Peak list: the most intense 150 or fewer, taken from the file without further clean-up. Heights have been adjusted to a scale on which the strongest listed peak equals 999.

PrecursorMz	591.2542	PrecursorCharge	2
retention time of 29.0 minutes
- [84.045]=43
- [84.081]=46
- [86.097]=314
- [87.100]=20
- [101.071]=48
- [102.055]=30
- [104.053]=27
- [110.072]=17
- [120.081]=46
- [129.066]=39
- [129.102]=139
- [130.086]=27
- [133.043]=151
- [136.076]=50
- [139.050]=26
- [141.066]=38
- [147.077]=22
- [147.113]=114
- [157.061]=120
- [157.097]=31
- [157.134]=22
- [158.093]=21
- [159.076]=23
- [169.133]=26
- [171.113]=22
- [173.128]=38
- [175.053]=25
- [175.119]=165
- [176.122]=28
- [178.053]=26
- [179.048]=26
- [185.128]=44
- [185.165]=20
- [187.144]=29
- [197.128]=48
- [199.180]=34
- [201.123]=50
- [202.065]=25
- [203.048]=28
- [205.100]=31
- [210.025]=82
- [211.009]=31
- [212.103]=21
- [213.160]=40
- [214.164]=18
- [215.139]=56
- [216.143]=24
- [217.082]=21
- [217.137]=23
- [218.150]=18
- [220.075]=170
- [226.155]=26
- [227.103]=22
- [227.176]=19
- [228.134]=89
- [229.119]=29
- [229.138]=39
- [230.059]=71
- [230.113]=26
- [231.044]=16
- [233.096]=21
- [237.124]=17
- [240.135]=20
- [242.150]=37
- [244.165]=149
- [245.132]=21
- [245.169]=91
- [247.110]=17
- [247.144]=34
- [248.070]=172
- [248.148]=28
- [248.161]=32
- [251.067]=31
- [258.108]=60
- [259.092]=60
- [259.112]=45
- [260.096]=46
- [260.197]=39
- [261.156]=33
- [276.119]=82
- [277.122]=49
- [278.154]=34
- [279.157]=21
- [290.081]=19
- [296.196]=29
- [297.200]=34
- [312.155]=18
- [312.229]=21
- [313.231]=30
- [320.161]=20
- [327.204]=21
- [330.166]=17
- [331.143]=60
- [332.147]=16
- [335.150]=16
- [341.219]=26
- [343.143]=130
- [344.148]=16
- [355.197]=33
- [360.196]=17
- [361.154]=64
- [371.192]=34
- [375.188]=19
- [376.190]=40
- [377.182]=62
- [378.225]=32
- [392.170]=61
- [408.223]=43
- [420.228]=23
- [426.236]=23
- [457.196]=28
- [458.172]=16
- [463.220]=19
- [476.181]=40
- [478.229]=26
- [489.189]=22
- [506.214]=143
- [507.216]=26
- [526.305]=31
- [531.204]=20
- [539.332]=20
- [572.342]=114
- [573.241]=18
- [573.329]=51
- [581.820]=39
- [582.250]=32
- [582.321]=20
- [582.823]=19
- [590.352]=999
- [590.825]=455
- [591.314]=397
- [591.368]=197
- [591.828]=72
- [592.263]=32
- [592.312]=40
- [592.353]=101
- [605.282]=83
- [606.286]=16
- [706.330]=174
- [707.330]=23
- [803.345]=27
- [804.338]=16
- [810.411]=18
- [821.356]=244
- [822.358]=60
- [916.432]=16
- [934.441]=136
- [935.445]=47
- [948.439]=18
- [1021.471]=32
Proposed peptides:
* C[Carbamidomethyl]SLDTVNGC[Carbamidomethyl]R, 0.99
Precursor error: -2.2 ppm
Intensity explained: 31%
Bond coverage: 9 of 9
Taxon: Porites lobata
Measured neutral mass: 1180.494 Da
Matched peaks: 86.097: imm(L/I), 87.100: imm(L/I) M+1, 133.043: a1+, 158.093: y1-NH3+, 173.128: internal SL-CO, 175.119: y1+, 176.122: y1+ M+1, 201.123: internal SL, 217.082: internal DT, 220.075: a2+, 229.119: internal LD, 230.059: b2-H2O+, 248.070: b2+, 312.155: internal LDT-H2O, 330.166: internal LDT, 335.150: y2+, 343.143: b3-H2O+, 344.148: b3-H2O+ M+1, 361.154: b3+, 392.170: y3+, 458.172: b4-H2O+, 476.181: b4+, 489.189: y4-NH3+, 506.214: y4+, 507.216: y4+ M+1, 582.250: p-H2O++, 605.282: y5+, 606.286: y5+ M+1, 706.330: y6+, 707.330: y6+ M+1, 803.345: y7-H2O+, 821.356: y7+, 822.358: y7+ M+1, 916.432: y8-H2O+, 934.441: y8+, 935.445: y8+ M+1, 1021.471: y9+

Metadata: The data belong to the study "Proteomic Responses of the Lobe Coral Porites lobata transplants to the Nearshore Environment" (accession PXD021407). Sample species: Porites lobata. Reciprocal transplant experiment with lobe coral colonies from a polluted nearshore site and a less polluted offshore site, testing whether the populations are locally adapted. Fragments of three colonies per population were back- or cross-transplanted for 30 days (4 origin-by-site treatments) and the coral host proteome was compared. Sample conditions: material: coral fragment; extract: host S9 post-mitochondrial protein fraction, tryptic digest. The sample was digested using trypsin. For these measurements the instrument was Q Exactive and fragmentation was done by HCD.